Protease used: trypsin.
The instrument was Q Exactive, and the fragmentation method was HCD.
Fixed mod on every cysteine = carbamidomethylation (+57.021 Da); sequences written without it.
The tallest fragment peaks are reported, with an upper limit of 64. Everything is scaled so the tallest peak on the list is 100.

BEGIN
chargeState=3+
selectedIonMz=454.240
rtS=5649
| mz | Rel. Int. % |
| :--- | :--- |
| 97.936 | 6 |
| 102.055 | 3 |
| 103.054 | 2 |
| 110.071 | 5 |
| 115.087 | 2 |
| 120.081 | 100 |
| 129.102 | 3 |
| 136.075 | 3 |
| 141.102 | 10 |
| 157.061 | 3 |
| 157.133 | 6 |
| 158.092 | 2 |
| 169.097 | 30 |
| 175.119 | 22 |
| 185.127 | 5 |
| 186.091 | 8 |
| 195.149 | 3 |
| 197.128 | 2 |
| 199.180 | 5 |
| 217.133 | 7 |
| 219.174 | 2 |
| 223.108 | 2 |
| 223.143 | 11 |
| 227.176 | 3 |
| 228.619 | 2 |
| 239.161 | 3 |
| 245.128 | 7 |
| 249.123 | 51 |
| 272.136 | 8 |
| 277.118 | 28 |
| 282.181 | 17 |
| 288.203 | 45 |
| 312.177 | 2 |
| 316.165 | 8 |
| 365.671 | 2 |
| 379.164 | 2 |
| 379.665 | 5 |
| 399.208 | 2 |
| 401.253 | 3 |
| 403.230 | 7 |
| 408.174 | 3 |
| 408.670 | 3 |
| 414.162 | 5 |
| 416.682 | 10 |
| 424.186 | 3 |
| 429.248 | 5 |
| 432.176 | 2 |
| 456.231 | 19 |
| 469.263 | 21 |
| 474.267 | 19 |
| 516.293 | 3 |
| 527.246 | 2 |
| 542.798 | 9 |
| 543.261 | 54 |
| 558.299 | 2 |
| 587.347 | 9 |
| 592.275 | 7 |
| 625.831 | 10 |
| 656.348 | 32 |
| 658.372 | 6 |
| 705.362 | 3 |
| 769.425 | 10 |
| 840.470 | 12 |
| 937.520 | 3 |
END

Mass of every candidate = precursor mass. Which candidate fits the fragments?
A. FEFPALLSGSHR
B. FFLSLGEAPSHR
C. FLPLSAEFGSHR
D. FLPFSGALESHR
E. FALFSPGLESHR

A = FEFPALLSGSHR.

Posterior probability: 99%
Assignments: 102.055 imm E, 110.071 imm H, 120.081 imm F, 141.102 int. PA-CO, 157.133 int. AL-CO, 158.092 y1-NH3, 169.097 int. PA, 175.119 y1, 185.127 int. AL, 199.180 int. LL-CO, 217.133 int. FP-CO, 227.176 int. LL, 228.619 y4++, 245.128 int. FP, 249.123 a2, 272.136 y5++, 277.118 b2, 282.181 int. PAL, 312.177 y2, 316.165 int. FPA, 399.208 y3, 424.186 b3, 429.248 int. FPAL, 456.231 y4, 469.263 y9++, 542.798 y10++, 543.261 y5, 592.275 b5, 656.348 y6, 705.362 b6, 769.425 y7, 840.470 y8, 937.520 y9